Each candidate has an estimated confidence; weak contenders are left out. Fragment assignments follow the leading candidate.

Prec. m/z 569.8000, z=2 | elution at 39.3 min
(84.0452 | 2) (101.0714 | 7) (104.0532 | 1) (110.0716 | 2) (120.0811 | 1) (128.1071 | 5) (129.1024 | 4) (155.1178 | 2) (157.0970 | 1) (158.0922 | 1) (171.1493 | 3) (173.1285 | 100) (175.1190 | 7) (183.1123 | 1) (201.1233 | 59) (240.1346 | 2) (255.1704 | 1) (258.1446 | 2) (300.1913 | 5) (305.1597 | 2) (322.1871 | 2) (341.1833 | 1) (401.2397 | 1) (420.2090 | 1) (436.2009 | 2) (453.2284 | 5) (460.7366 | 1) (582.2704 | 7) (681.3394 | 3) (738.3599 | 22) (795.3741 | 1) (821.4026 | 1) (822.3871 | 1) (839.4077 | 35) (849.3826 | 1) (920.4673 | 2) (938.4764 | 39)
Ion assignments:
- immonium E-H2O, 84.0452
- immonium M, 104.0532
- immonium F, 120.0811
- int GV-CO, 129.1024
- int GV, 157.0970
- y1-NH3, 158.0922
- a2, 173.1285
- y1, 175.1190
- b2-H2O, 183.1123
- b2, 201.1233
- int VTG-H2O, 240.1346
- int VTG, 258.1446
- b3, 300.1913
- y2-NH3, 305.1597
- y2, 322.1871
- b4, 401.2397
- y7(2+), 420.2090
- y3-NH3, 436.2009
- y3, 453.2284
- y8-H2O(2+), 460.7366
- y4, 582.2704
- y5, 681.3394
- y6, 738.3599
- y7-H2O, 821.4026
- y7-NH3, 822.3871
- y7, 839.4077
- y8-H2O, 920.4673
- y8, 938.4764
Match: TVVTGVEMFR (very strong)
Mods: none; Calculated mass: 1137.5852 Da; Mass error: +0.2 ppm; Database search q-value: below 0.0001; Order not shown by the fragments: T1-V2

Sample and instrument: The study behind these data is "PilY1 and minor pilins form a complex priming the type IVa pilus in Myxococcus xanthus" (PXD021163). The biological material was derived from Myxococcus xanthus DK 1622. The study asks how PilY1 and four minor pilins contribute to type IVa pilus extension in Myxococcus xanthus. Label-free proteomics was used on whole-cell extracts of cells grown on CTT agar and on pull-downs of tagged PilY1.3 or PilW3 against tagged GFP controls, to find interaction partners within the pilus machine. Sample conditions: strain: DK1622 derivative. Protease used: trypsin. Note that the instrument was Q Exactive.